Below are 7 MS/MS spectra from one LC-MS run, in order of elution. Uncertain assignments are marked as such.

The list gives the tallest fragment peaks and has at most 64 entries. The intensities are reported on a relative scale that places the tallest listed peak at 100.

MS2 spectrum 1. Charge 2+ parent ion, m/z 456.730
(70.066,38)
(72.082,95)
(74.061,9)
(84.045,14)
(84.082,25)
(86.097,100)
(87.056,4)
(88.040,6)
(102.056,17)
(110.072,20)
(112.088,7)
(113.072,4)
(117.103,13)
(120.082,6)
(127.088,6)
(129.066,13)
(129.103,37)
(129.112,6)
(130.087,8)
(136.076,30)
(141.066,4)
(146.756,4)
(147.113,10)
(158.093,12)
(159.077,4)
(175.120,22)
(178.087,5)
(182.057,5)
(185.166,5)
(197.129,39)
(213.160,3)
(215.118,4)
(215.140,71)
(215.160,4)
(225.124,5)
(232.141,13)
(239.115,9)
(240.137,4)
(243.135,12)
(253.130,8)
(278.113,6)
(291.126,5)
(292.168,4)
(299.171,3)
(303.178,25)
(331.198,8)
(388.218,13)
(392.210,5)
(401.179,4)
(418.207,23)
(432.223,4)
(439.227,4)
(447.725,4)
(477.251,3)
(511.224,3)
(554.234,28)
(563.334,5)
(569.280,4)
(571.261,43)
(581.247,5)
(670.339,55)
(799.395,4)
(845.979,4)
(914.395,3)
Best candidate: no confident match

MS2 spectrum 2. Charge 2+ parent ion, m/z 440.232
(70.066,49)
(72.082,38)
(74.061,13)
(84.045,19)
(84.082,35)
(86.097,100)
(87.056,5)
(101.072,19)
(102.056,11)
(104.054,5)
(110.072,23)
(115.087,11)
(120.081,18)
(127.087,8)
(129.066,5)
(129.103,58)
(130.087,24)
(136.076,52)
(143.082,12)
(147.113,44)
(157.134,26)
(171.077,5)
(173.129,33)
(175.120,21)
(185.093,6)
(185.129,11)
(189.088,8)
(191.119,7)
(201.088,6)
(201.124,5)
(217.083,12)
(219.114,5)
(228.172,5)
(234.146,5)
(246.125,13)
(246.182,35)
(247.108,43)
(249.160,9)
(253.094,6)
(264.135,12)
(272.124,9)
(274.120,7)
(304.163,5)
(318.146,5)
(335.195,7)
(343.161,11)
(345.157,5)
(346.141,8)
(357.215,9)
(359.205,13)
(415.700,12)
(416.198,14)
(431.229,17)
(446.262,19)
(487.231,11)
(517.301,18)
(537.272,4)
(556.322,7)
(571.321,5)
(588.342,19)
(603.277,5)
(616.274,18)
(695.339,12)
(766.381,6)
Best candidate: QYAAAEVK (prob. 90%)
What each peak is:
imm V	72.08
imm E-H2O	84.05
imm K-NH3	84.08
a1	101.07
imm E	102.06
y1-H2O	129.10
y1-NH3	130.09
imm Y	136.08
y1	147.11
y2-H2O	228.17
y2	246.18
a2	264.14
AAE internal	272.12
b2-H2O	274.12
AAAE internal	343.16
b3-H2O	345.16
b3-NH3	346.14
y3-H2O	357.22
b4-H2O	416.20
prec-H2O 2+	431.23
y4	446.26
b5-H2O	487.23
y5	517.30
y6	588.34
b6-H2O	616.27

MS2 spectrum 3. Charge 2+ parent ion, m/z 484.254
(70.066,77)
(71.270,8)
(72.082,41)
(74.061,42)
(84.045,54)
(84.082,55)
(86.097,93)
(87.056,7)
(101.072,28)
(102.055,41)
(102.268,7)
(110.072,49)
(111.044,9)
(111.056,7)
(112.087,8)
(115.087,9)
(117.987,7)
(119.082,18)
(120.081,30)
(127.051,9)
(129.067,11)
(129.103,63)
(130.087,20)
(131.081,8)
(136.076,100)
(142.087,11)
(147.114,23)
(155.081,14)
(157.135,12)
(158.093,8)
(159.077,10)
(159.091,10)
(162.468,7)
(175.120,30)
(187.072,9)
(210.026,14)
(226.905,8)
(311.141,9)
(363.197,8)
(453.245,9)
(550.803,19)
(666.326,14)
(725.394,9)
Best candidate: unidentified

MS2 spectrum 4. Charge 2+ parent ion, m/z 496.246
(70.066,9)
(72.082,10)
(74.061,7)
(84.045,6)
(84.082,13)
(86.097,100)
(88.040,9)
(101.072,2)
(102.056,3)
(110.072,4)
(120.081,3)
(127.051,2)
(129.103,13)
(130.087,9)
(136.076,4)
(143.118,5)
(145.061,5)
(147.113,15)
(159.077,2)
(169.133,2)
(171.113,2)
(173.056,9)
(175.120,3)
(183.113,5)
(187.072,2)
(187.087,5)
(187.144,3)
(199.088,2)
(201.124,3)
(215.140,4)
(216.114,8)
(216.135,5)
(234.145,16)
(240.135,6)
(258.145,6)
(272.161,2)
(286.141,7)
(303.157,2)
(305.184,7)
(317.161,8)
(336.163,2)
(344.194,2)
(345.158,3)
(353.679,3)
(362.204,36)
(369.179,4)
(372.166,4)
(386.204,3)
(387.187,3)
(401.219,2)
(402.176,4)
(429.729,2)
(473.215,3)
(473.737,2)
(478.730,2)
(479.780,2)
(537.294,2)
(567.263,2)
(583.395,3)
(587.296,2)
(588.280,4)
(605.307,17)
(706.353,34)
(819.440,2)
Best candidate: no confident match

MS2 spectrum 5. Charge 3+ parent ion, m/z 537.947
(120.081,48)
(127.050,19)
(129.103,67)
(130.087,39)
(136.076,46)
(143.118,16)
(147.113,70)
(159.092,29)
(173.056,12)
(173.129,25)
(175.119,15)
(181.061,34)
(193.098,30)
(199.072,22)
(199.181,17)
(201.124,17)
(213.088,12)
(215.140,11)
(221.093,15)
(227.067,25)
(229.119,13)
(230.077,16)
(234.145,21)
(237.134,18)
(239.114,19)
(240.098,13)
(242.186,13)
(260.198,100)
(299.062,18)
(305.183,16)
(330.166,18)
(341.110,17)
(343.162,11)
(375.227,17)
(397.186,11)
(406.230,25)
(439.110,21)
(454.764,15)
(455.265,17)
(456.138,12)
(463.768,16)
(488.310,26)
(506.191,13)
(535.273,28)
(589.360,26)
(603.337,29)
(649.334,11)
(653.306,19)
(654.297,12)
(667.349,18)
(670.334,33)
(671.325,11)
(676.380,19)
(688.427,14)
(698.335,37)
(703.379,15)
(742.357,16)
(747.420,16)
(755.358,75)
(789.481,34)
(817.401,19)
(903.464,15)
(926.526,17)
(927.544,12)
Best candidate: EDNDLVHTVTLDLK (prob. 99%)
What each peak is:
y1-H2O	129.10
y1-NH3	130.09
y1	147.11
b2-H2O	227.07
y2-H2O	242.19
y2	260.20
TLD internal	330.17
b3-H2O	341.11
NDL internal	343.16
y3	375.23
y8-H2O 2+	454.76
y8-H2O 2+ isotope	455.27
b4-H2O	456.14
y8 2+	463.77
y4	488.31
y5	589.36
y6	688.43
y7	789.48
y8	926.53
Probably co-isolated: QQWIDALGYETASK (3+), giving y2 234.15, y3 305.18, y4 406.23, y5 535.27, y6 698.34, b6 742.36, y7 755.36

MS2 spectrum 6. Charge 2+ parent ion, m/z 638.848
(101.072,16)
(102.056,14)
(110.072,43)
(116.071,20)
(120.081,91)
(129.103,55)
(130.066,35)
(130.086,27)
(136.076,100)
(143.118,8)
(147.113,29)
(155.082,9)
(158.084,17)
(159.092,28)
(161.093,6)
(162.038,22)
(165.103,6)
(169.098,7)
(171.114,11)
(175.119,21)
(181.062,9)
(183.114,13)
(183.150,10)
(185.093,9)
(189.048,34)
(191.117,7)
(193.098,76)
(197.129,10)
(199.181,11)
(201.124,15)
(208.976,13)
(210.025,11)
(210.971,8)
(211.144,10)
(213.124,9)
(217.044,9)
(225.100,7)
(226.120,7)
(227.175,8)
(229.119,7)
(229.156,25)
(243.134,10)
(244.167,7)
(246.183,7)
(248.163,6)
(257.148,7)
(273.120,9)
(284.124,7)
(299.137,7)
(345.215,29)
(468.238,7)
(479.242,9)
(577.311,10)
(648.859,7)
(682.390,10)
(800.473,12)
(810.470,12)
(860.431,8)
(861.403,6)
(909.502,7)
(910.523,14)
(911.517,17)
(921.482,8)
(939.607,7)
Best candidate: not identified

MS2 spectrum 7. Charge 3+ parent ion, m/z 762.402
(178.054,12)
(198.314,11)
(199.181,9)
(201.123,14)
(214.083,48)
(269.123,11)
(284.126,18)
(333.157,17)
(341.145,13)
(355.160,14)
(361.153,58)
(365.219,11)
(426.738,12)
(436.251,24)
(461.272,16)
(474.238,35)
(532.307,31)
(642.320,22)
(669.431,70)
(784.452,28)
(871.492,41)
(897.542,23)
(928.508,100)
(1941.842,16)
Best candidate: not identified

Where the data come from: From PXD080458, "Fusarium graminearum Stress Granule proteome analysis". In terms of species, the sample is from Fusarium graminearum. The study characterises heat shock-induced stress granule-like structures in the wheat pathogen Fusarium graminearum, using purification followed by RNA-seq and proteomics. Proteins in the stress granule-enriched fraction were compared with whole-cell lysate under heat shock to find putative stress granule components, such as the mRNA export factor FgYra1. Enzyme used for proteolysis: trypsin. Acquired on Q Exactive.